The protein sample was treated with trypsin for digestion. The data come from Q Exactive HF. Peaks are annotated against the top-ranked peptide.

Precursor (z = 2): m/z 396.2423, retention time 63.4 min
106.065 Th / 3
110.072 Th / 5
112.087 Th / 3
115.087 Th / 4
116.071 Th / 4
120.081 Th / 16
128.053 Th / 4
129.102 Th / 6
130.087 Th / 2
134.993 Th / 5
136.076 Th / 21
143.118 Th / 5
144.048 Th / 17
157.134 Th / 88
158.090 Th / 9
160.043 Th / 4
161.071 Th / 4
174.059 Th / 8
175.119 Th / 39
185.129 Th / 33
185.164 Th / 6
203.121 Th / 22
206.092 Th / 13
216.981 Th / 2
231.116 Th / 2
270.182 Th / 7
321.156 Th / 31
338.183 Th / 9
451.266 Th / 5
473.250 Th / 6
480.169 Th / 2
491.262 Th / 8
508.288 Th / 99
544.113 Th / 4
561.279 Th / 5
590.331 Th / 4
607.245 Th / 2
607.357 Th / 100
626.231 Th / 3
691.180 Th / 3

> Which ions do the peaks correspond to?
m/z 175.119: y1
m/z 338.183: y2
m/z 451.266: y3
m/z 508.288: y4
m/z 607.357: y5
m/z 185.129: b2
m/z 158.090: y1-NH3
m/z 321.156: y2-NH3
m/z 491.262: y4-NH3
m/z 590.331: y5-NH3
m/z 157.134: a2
m/z 270.182: LVG internal
m/z 112.087: immonium R-NH3
m/z 136.076: immonium Y

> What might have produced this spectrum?
ALVGIYR
Estimated probability: 98%
Other possibilities: none found